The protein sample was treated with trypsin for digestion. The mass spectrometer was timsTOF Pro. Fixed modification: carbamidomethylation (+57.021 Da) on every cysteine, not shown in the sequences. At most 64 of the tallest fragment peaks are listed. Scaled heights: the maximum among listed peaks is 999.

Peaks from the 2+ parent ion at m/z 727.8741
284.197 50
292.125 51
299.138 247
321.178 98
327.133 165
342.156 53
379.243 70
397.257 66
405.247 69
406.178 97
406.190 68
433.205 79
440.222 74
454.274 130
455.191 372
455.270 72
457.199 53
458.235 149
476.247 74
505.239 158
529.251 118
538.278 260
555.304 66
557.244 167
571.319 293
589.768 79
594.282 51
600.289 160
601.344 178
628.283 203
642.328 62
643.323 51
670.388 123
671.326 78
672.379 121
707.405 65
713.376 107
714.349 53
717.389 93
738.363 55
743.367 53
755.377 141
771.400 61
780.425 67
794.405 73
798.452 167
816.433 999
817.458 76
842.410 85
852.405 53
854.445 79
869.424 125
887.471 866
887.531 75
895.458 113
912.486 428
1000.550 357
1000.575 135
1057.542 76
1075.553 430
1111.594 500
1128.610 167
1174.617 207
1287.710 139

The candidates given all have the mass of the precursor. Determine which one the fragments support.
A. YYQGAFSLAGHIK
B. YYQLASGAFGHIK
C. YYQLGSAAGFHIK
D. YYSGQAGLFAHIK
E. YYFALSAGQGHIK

The answer is B. Matched fragment ions of the b and y series: 6 for A, 10 for B, 8 for C, 3 for D and 4 for E.

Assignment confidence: confident, 99%
Marked peaks:
  397.257 y3
  454.274 y4
  601.344 y5
  672.379 y6
  816.433 y8
  887.471 y9
  1000.550 y10
  1128.610 y11
  327.133 b2
  455.191 b3
  379.243 y3-H2O
  1111.594 y11-NH3
  589.768 b11-NH3(2+)
  299.138 a2
  342.156 FGH internal
  476.247 YQLA internal